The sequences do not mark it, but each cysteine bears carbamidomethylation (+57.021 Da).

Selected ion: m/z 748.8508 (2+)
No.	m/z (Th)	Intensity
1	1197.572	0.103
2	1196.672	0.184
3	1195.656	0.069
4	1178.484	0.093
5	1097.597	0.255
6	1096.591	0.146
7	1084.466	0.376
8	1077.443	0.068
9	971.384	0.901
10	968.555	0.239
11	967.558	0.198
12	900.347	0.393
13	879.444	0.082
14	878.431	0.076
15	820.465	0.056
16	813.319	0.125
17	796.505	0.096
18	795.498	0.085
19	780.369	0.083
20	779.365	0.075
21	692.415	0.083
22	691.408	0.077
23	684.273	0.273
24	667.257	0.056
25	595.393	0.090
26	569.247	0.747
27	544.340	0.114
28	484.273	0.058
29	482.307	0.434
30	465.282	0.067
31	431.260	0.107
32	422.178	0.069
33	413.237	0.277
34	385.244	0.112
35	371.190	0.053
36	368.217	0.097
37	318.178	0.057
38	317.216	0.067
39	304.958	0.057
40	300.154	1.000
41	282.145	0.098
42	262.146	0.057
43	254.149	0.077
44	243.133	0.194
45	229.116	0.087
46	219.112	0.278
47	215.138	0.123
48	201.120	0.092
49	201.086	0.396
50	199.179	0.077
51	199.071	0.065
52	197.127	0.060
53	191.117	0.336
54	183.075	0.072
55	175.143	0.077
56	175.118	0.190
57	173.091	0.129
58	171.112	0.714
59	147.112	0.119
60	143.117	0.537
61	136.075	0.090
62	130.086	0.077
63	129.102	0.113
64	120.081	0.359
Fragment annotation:
- 175.118: y1
- 422.178: y3
- 569.247: y4
- 684.273: y5
- 813.319: y6
- 900.347: y7
- 971.384: y8
- 1084.466: y9
- 171.112: b2
- 300.154: b3
- 413.237: b4
- 282.145: b3-H2O
- 143.117: a2
- 385.244: a4
- 215.138: internal LE-CO
- 243.133: internal LE
- 120.081: imm F
Likeliest peptide: GLELIASEN[Deamidated]FCSR, secure
Modified residues: deamidation on N9; Molecular formula: C63H101N17O23S; Theoretical neutral mass: 1495.6977 Da; Precursor mass error: -7.1 ppm; Bond coverage: 10 of 12; Source protein: Serine hydroxymethyltransferase, mitochondrial (Shmt2, Q9CZN7); Protein positions: 70-82; Observed mass: 1495.687 Da; Residues whose order the peaks leave open: G1-L2, C11-S12

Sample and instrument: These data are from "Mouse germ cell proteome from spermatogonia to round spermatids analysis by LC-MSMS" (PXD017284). Organism(s): Mus musculus. Sample conditions: material: male germ cells; fraction: fraction 1. Cleaved with trypsin. MS2 spectra: HCD, acquired on Q Exactive HF.